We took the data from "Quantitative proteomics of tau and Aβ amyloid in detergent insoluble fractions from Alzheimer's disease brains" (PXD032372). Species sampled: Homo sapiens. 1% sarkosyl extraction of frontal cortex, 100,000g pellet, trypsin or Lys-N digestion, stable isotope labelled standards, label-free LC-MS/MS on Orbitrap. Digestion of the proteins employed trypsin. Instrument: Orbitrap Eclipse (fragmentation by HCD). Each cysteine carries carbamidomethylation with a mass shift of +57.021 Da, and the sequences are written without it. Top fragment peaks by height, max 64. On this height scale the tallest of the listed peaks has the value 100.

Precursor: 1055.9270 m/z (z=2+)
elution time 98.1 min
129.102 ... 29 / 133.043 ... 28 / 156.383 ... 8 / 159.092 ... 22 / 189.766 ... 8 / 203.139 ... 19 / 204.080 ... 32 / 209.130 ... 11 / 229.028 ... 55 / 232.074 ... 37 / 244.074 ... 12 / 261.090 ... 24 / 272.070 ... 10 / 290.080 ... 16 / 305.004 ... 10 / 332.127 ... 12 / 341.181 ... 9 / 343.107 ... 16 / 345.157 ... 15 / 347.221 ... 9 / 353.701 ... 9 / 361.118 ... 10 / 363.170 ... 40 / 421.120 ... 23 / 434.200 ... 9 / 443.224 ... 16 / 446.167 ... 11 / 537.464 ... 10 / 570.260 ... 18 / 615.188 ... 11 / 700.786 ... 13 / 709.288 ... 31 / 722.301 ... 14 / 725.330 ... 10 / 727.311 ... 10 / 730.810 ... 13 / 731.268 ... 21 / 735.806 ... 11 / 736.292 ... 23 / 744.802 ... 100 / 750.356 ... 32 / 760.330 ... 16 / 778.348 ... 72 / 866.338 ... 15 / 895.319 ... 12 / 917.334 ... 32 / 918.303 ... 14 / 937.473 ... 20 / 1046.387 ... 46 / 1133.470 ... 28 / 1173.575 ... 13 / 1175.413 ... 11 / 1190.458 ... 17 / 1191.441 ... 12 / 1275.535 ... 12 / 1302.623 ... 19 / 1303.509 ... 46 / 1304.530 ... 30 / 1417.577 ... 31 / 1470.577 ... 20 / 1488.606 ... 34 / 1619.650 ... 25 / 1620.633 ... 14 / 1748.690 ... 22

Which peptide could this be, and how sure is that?
1. KPDCDDWESGLNAMECAL - 0.99

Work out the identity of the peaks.
y2 203.139; y3 363.170; b3 341.181; b6 731.268; b7 917.334; b8 1046.387; b12 1417.577; b12++ 709.288; b13 1488.606; b13++ 744.802; b14 1619.650; b15 1748.690; y3-H2O 345.157; b2-NH3 209.130; b13-H2O++ 735.806; b13-NH3++ 736.292; b15-NH3++ 866.338; internal CA-CO 204.080; internal CA 232.074; internal ME 261.090; internal EC-H2O 272.070; internal EC 290.080; internal AME 332.127; internal ECA-H2O 343.107; internal ECA 361.118; internal MEC 421.120; imm C(cam) 133.043; imm W 159.092

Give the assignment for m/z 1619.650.
The identity of the m/z 1619.650 peak is b14: the first 14 residues (KPDCDDWESGLNAM), charge 1+.

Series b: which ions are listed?
b3, b6, b7, b8, b12, b13, b14 and b15.